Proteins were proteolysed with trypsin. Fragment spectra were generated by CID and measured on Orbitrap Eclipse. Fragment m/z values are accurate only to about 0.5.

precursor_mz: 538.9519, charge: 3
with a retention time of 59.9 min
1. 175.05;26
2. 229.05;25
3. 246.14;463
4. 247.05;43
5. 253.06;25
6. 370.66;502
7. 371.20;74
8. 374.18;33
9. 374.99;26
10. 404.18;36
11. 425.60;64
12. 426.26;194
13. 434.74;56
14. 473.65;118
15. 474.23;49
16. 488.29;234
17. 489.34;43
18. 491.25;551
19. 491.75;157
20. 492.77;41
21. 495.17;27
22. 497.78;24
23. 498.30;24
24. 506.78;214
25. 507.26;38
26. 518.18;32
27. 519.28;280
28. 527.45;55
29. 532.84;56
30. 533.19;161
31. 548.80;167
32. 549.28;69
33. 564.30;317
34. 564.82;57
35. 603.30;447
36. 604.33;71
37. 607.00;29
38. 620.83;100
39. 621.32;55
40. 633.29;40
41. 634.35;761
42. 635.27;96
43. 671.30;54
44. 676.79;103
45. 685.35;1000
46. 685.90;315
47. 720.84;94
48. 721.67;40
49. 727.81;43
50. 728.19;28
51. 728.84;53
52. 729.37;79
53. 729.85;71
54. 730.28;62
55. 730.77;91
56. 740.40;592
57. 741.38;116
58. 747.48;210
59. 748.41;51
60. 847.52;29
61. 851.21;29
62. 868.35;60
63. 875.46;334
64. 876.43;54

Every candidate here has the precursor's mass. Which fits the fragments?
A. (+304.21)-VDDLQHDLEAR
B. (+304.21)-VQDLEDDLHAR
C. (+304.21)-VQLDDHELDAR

The answer is A. b and y ions matched: 21 for A, 6 for B and 12 for C.

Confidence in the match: 99%
Identified fragments:
y1 175.05
y2 246.14
y6++ 370.66
b1 404.18
y7++ 434.74
y4 488.29
y4 M+1 489.34
y8++ 491.75
b6++ 506.78
b2 519.28
parent-H2O+++ 533.19
y9++ 548.80
b7++ 564.30
y5 603.30
y5 M+1 604.33
b8++ 620.83
b3 634.35
b3 M+1 635.27
b9-NH3++ or b9-H2O++ 676.79
b9++ 685.35
b10++ 720.84
b4-H2O 729.37
y6 740.40
y6 M+1 741.38
b4 747.48
b4 M+1 748.41
y7 868.35
b5 875.46
b5 M+1 876.43